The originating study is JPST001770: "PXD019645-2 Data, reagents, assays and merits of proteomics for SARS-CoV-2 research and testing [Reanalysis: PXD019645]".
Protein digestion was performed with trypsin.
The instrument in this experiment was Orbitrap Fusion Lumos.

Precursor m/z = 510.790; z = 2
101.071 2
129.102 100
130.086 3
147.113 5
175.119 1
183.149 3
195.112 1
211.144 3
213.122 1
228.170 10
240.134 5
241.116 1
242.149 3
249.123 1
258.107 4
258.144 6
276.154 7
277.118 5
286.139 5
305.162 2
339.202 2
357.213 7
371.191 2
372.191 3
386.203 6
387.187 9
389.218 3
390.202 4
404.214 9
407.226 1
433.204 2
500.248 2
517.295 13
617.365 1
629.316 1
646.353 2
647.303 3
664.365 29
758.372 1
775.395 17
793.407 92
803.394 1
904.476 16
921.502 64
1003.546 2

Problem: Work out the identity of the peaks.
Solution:
101.071 imm Q
129.102 y1-H2O
130.086 y1-NH3
147.113 y1
211.144 b2-NH3
228.170 b2
242.149 internal LQ
249.123 internal EF-CO
258.107 internal QE
258.144 y2-H2O
276.154 y2
277.118 internal EF
339.202 b3-H2O
357.213 b3
371.191 internal LQE
372.191 internal EFL-H2O
386.203 y3-H2O
387.187 y3-NH3
389.218 internal FLQ
390.202 internal EFL
404.214 y3
517.295 y4
617.365 b5
646.353 y5-H2O
664.365 y5
775.395 y6-H2O
793.407 y6
904.476 y7-NH3
921.502 y7

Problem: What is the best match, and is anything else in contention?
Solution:
1. VKEFLQEK (0.99)

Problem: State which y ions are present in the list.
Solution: y1, y2, y3, y4, y5, y6 and y7.